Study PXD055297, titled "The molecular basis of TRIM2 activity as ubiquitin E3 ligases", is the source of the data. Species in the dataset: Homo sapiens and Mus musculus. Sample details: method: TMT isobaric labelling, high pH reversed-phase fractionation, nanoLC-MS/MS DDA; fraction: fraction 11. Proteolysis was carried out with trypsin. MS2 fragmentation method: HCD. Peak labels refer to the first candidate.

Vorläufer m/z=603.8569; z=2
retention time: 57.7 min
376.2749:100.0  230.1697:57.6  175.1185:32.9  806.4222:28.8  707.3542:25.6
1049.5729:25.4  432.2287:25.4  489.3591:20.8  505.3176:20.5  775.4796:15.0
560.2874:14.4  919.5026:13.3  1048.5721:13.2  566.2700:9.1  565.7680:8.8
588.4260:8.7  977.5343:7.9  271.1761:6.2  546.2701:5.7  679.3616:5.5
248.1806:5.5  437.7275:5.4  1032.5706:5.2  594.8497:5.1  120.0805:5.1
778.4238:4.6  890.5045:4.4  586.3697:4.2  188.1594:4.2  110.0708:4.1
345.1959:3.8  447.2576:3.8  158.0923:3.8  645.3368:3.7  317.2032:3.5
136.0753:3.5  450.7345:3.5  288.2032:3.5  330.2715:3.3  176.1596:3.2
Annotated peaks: 175.1185 = y1; 288.2032 = y2; 775.4796 = y6; 890.5045 = y7; 317.2032 = b1; 432.2287 = b2; 560.2874 = b3; 707.3542 = b4; 806.4222 = b5; 919.5026 = b6; 158.0923 = y1-NH3; 271.1761 = y2-NH3; 679.3616 = a4; 778.4238 = a5; 594.8497 = p-H2O²⁺; 120.0805 = immonium F; 230.1697 = whole tag
Top candidate: [+229.1629]-SDQFVIIR (0.99)
Calculated monoisotopic mass: 1205.6971 Da
Precursor error: +1.8 ppm
Intensity explained: 48%
Cleavages seen: 7 of 7
Neutral mass: 1205.699 Da